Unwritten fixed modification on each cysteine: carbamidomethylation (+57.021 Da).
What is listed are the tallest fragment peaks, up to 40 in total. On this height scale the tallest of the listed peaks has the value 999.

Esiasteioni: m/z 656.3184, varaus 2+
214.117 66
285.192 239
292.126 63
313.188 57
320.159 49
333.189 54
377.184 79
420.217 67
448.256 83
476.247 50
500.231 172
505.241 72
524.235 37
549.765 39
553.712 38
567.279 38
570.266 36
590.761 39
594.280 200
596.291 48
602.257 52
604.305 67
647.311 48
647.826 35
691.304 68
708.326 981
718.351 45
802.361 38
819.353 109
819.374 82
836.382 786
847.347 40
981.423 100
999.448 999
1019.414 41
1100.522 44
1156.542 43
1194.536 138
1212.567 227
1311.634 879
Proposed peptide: VGGVYQNSSSTGR [0.99]
Chemical formula: C53H86N18O21
Calculated monoisotopic mass: 1310.6215 Da
Mass error: +0.6 ppm
Share of listed intensity explained: 90%
Protein: TonB-dependent Receptor Plug Domain (SAMN05444388_10978, A0A1M5S0F2)
Taxon: Flavobacterium johnsoniae
Termini: one end was not made by the enzyme
Residues the ladder does not order: T11-R13
Peak assignments: 214.117 -> b3; 285.192 -> a4; 292.126 -> internal YQ; 313.188 -> b4; 320.159 -> internal GVY; 333.189 -> y3; 377.184 -> internal GGVY; 420.217 -> y4; 448.256 -> a5; 476.247 -> b5; 500.231 -> y9 2+; 505.241 -> internal VYQN; 549.765 -> y10 2+; 594.280 -> y6; 604.305 -> b6; 647.311 -> parent-H2O 2+; 691.304 -> y7-NH3; 708.326 -> y7; 718.351 -> b7; 819.353 -> y8-NH3; 836.382 -> y8; 981.423 -> y9-H2O; 999.448 -> y9; 1194.536 -> y12-H2O; 1212.567 -> y12; 1311.634 -> parent

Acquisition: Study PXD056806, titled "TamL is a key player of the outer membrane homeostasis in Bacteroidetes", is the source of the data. The origin of the sample is Flavobacterium johnsoniae. Conditions of this sample: medium: CYE medium. Proteins were digested with trypsin. Instrument used: timsTOF Pro.